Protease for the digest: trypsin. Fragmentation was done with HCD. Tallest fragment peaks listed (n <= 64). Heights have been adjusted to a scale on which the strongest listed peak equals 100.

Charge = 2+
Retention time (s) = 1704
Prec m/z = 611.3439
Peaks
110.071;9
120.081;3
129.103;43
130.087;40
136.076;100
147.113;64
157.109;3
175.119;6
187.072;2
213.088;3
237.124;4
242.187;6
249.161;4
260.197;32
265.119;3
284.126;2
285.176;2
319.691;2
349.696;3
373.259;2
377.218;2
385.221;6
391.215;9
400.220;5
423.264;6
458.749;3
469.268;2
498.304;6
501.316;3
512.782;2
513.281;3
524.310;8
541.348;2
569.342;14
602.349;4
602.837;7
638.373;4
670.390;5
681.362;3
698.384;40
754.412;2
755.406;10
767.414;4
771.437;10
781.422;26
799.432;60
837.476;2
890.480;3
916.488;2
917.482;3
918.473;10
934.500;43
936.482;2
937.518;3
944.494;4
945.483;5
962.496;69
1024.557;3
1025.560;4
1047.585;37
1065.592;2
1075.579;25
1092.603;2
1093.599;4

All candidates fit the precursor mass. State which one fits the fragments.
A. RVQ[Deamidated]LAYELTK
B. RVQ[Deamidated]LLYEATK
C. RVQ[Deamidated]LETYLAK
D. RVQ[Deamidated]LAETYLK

D fits best.

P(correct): 98%
Interpreted peaks:
  129.103 y1-H2O+
  130.087 y1-NH3+
  136.076 imm Y
  147.113 y1+
  237.124 internal TY-CO
  242.187 y2-H2O+
  260.197 y2+
  265.119 internal TY
  285.176 b5++
  349.696 b6++
  385.221 b3+
  391.215 b7-H2O++
  400.220 b7++
  423.264 y3+
  498.304 b4+
  524.310 y4+
  541.348 a5+
  569.342 b5+
  602.837 precursor-NH3++
  670.390 a6+
  681.362 b6-NH3+
  698.384 b6+
  771.437 a7+
  781.422 b7-H2O+
  799.432 b7+
  837.476 y7+
  934.500 a8+
  944.494 b8-H2O+
  962.496 b8+
  1047.585 a9+
  1065.592 y9+
  1075.579 b9+